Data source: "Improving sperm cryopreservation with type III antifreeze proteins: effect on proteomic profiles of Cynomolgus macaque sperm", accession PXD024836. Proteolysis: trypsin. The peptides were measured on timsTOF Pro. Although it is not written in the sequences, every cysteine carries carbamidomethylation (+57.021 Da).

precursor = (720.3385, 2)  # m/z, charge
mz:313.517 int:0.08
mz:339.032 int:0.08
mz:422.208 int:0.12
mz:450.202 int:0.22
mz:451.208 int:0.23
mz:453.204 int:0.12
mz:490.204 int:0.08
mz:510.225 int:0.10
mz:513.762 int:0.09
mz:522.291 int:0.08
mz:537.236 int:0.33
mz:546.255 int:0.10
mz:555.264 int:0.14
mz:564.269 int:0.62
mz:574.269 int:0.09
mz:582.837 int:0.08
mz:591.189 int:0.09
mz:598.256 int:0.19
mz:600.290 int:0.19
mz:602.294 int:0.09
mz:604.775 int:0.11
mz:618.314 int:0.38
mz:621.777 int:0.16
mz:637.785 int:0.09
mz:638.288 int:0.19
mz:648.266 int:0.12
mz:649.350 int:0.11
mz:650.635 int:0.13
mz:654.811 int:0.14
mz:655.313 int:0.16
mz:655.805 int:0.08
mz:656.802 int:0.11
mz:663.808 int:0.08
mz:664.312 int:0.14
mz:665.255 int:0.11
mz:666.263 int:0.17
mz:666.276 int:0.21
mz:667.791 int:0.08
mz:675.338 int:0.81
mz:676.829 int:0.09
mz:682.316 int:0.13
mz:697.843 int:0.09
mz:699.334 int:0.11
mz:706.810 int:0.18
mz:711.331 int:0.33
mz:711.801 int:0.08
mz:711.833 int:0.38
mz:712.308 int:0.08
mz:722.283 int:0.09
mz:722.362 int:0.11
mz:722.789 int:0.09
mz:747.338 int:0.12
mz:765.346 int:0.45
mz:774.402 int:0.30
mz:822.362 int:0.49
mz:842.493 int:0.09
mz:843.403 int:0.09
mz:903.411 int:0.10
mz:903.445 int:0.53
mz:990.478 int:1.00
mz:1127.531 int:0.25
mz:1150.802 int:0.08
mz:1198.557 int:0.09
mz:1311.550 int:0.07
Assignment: (ac)-AQAHSEVGPSTSAR
Conf.: probable, 90%
Modifications: acetylation on the N-terminus | Chemical formula: C58H94N20O23 | Share of listed intensity explained: 63% | Bond coverage: 7 of 13 | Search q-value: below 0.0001 | Precursor neutral mass: 1438.662 Da | Order not shown by the fragments: A1-Q2, P9-R14
Matched peaks:
y6 618.314
y7 +G 675.338
y8 +V 774.402
y9 +E 903.445
y10 +S 990.478
y11 +H 1127.531
y11++ 564.269
y12 +A 1198.557
b4 450.202
b5 +S 537.236
b6 +E 666.276
b7 +V 765.346
b8 +G 822.362
y11-H2O++ 555.264
y13-H2O++ 654.811
b6-H2O 648.266
b7-H2O 747.338
b9-H2O++ 451.208
a4 422.208
prec-H2O++ 711.331
prec-NH3++ 711.833
int HSEV 453.204
y13-H2O++ isotope 655.313